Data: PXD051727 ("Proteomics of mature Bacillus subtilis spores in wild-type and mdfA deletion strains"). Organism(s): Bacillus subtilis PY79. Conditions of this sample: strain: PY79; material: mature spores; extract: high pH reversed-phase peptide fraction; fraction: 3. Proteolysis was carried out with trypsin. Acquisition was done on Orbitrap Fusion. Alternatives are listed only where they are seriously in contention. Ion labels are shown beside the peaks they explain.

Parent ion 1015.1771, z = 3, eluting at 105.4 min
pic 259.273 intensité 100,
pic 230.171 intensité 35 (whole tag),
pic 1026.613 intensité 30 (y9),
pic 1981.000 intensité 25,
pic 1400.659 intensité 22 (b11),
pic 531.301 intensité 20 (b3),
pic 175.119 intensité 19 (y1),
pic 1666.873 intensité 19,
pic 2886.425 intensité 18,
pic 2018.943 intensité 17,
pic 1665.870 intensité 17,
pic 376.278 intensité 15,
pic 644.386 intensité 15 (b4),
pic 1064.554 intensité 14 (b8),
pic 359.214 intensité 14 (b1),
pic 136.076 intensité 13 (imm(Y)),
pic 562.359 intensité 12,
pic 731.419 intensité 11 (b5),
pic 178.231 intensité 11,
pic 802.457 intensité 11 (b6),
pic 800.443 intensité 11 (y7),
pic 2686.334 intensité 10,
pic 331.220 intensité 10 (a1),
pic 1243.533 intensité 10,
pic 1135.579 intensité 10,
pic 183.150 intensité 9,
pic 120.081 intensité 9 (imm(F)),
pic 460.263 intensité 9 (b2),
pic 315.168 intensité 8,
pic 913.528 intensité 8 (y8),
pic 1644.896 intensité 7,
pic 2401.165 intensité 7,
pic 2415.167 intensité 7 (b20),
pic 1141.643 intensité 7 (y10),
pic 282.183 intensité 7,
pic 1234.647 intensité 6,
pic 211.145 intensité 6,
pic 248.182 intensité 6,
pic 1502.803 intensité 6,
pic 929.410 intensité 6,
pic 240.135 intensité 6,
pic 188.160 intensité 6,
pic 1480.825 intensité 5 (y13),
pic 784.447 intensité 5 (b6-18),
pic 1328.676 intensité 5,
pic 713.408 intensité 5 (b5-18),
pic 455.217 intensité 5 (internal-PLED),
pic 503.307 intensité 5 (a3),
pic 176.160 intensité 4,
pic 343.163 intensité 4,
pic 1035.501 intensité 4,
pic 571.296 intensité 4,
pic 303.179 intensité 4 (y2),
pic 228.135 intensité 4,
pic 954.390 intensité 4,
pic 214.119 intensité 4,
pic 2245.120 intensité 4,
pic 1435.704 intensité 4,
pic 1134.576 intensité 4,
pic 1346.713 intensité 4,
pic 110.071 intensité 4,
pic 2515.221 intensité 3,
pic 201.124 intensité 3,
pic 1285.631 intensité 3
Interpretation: [TMT6plex]-ETALSAFDAQDYPLEDLIGNVQVQR, carrying a sodium ion in place of a proton (+21.982 Da) at an undetermined site (90%)
Protein's organism: Bacillus subtilis
Measured neutral mass: 3042.509 Da